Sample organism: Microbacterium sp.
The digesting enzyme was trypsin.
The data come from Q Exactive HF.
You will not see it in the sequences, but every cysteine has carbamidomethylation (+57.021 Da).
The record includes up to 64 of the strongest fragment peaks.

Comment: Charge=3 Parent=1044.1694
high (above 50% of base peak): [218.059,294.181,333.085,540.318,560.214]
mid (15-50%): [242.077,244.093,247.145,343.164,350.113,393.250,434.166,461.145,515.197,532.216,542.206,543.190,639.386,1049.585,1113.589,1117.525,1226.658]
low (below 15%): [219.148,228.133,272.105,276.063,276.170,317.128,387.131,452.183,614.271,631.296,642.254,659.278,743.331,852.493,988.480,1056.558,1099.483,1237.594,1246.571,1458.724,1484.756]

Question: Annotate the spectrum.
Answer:
218.06  b2
219.15  int(VF-CO)
228.13  int(QV)
244.09  int(DQ)
247.15  int(VF)
276.06  int(CD)
276.17  y2-H2O
294.18  y2
333.09  b3
343.16  int(DQV)
393.25  y3
461.15  b4
532.22  a5
540.32  y4
542.21  b5-H2O
543.19  b5-NH3
560.21  b5
639.39  y5
642.25  b6-NH3
659.28  b6
852.49  y7
1056.56  y9
1113.59  y10
1226.66  y11
1246.57  b22²⁺
1484.76  y13

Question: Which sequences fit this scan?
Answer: GCDQVVFLNENRDVEELGGM(ox)NVVFVFK
Est. probability: 0.99

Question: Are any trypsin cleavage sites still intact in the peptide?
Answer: Number missed: 1, directly after R12.

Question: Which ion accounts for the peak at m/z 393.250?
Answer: That peak, m/z 393.250, is y3: the last 3 residues (VFK), charge 1+.